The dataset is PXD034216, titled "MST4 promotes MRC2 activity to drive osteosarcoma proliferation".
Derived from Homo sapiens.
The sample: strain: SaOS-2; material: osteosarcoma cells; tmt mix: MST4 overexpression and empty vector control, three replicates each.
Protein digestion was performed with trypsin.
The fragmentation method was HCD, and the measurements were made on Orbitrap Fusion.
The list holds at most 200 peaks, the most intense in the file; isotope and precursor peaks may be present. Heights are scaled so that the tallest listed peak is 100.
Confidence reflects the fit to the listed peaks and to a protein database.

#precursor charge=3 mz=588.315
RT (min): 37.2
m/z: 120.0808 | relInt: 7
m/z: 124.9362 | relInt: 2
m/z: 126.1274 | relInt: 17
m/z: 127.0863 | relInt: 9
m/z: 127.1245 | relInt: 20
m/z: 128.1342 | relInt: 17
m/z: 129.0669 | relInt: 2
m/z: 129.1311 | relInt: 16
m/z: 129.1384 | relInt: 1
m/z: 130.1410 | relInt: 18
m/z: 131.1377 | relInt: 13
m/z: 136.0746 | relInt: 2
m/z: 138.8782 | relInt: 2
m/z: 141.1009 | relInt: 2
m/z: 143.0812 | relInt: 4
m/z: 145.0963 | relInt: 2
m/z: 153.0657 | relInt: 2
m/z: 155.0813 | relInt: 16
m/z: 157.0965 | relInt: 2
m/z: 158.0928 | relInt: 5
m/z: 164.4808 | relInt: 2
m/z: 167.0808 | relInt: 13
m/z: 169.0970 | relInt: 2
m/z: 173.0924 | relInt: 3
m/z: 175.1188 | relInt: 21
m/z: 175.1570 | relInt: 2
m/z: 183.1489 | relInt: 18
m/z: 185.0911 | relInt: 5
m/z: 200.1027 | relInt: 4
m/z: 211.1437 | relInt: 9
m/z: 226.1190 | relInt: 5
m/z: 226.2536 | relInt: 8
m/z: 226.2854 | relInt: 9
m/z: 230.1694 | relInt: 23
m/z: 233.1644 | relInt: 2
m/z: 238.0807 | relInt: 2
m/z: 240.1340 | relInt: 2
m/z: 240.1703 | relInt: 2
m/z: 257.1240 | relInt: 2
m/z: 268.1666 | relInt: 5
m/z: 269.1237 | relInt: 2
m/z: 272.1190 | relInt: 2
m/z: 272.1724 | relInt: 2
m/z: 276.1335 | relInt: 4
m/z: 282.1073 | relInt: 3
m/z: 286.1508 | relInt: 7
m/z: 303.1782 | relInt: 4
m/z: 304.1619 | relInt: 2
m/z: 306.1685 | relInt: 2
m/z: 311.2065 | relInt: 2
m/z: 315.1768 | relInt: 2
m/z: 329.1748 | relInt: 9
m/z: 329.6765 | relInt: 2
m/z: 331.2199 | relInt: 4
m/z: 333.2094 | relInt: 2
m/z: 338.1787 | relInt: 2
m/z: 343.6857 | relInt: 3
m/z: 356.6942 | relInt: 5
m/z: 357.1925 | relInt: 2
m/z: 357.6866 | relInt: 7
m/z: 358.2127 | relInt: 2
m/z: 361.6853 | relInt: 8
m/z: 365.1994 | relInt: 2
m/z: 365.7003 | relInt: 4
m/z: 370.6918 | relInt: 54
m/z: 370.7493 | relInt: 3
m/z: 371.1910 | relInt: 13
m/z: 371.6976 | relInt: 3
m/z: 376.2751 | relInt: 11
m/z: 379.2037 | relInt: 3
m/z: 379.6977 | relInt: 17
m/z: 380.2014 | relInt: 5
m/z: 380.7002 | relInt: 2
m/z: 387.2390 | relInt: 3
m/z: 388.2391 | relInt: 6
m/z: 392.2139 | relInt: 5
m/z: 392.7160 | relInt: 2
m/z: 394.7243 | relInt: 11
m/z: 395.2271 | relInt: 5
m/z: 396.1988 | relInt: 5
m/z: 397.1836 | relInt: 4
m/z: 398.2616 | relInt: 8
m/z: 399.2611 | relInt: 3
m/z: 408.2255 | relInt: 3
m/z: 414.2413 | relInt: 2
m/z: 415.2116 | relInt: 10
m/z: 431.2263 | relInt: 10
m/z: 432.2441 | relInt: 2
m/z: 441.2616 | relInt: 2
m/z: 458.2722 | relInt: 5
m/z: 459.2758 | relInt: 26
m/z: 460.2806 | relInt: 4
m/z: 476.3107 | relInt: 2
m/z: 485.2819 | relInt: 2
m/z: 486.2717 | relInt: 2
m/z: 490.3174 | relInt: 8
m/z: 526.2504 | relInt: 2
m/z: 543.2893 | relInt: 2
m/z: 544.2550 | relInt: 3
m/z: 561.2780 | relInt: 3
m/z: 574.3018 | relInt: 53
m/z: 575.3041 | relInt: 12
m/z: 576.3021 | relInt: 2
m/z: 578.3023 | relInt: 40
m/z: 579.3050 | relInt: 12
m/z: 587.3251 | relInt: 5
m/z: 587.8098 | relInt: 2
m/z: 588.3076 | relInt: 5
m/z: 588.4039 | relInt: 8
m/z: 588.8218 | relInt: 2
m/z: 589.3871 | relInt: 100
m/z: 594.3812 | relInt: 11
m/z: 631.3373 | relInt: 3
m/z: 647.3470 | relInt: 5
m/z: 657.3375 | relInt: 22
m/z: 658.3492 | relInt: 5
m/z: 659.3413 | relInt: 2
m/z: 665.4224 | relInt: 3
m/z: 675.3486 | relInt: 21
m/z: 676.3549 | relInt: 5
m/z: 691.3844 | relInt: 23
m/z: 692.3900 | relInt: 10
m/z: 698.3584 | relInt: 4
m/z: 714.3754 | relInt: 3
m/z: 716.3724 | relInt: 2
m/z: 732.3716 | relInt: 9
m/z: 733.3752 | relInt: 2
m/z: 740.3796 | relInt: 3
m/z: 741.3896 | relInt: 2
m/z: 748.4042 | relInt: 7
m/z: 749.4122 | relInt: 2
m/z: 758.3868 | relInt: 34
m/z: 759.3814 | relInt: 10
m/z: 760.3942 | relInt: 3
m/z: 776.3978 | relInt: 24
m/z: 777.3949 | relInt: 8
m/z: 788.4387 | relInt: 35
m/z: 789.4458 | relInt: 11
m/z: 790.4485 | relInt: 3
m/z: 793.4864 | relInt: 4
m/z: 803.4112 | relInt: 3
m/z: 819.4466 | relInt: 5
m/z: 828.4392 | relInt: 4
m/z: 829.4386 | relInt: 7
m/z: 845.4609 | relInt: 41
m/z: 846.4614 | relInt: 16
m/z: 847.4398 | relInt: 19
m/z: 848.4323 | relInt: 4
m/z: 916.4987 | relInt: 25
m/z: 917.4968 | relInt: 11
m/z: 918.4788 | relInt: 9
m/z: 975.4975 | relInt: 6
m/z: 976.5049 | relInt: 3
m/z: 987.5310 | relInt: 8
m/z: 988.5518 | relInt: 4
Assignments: 175.1188 -> y1 +R; 303.1782 -> y2 +Q; 578.3023 -> y4 +FQ; 691.3844 -> y5 +L; 788.4387 -> y6 +P; 394.7243 -> y6^2; 845.4609 -> y7 +G; 916.4987 -> y8 +A; 987.5310 -> y9 +A; 331.2199 -> b1 +[+229.1629]-T; 388.2391 -> b2 +G; 459.2758 -> b3 +A; 574.3018 -> b4 +D; 675.3486 -> b5 +T; 776.3978 -> b6 +T; 847.4398 -> b7 +A; 918.4788 -> b8 +A; 975.4975 -> b9 +G; 158.0928 -> y1-17; 286.1508 -> y2-17; 561.2780 -> y4-17; 828.4392 -> y7-17; 441.2616 -> b3-18; 657.3375 -> b5-18; 758.3868 -> b6-18; 748.4042 -> a6; 127.0863 -> internal GP-28; 129.0669 -> internal GA; 143.0812 -> internal AA; 145.0963 -> internal TA-28; 155.0813 -> internal GP; 173.0924 -> internal TA; 183.1489 -> internal PL-28; 200.1027 -> internal AAG; 211.1437 -> internal PL; 226.1190 -> internal AGP; 257.1240 -> internal QQ; 268.1666 -> internal GPL; 276.1335 -> internal FQ; 358.2127 -> internal PLF; 486.2717 -> internal PLFQ; 120.0808 -> Imm-F; 230.1694 -> cleaved tag; 126.1274 -> reporter ion; 127.1245 -> reporter ion; 128.1342 -> reporter ion; 129.1311 -> reporter ion; 129.1384 -> reporter ion; 130.1410 -> reporter ion; 131.1377 -> reporter ion; 395.2271 -> y6^2 iso1; 460.2806 -> b3 iso1; 575.3041 -> b4 iso1; 576.3021 -> b4 iso2; 579.3050 -> y4 iso1; 676.3549 -> b5 iso1; 692.3900 -> y5 iso1; 749.4122 -> a6 iso1; 777.3949 -> b6 iso1; 789.4458 -> y6 iso1; 790.4485 -> y6 iso2; 846.4614 -> y7 iso1; 917.4968 -> y8 iso1; 976.5049 -> b9 iso1
Proposed peptide: [+229.1629]-TGADTTAAGPLFQQR (0.99)
Modified residues: a TMT 6/10/11-plex tag on the N-terminus
Theoretical neutral mass: 1761.9213 Da
Share of listed intensity explained: 60%
Bonds covered: 13 of 14
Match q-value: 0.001
Protein: Polyglutamine-binding protein 1 (PQBP1, O60828)
Location: 229-243
Organism: Homo sapiens
Precursor neutral mass: 1761.923 Da
Residues the ladder does not order: F12-Q13